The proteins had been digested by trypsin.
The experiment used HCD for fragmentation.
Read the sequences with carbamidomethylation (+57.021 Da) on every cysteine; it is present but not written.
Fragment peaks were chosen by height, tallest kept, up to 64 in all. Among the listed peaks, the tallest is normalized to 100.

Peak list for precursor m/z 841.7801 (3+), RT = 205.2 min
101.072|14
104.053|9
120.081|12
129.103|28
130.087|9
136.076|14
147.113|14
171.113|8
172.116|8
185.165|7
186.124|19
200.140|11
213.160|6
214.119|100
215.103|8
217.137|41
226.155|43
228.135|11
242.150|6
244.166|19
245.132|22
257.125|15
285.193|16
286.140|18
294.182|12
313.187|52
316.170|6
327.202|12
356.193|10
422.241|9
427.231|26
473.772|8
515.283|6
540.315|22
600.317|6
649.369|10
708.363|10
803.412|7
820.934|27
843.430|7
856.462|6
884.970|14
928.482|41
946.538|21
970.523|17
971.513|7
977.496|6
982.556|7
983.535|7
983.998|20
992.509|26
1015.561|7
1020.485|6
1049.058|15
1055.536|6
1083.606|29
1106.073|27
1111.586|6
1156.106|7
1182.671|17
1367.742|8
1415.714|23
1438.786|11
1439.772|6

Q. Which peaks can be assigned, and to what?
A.
- 147.113: y1
- 294.182: y2
- 422.241: y3
- 649.369: y5
- 946.538: y8
- 473.772: y8(2+)
- 1415.714: y12
- 708.363: y12(2+)
- 820.934: y14(2+)
- 856.462: y15(2+)
- 884.970: y16(2+)
- 928.482: y17(2+)
- 992.509: y18(2+)
- 1049.058: y19(2+)
- 1106.073: y20(2+)
- 214.119: b2
- 313.187: b3
- 427.231: b4
- 540.315: b5
- 129.103: y1-H2O
- 130.087: y1-NH3
- 983.998: y18-NH3(2+)
- 186.124: a2
- 285.193: a3
- 185.165: internal LV-CO
- 200.140: internal NL-CO
- 213.160: internal LV
- 226.155: internal PK
- 228.135: internal NL
- 242.150: internal LQ
- 327.202: internal LVN
- 356.193: internal NLQ
- 101.072: imm. Q
- 120.081: imm. F

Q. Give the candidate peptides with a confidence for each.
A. (carb)-GLVNLQSGAPKPEENPSLNIQFK
Match confidence: 0.99
Also possible: nothing close

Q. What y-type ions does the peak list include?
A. y1, y2, y3, y5, y8, y12, y14, y15, y16, y17, y18, y19 and y20.

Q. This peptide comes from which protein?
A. AP-3 complex subunit mu-1 (AP3M1, Q9Y2T2), residues 356 to 378.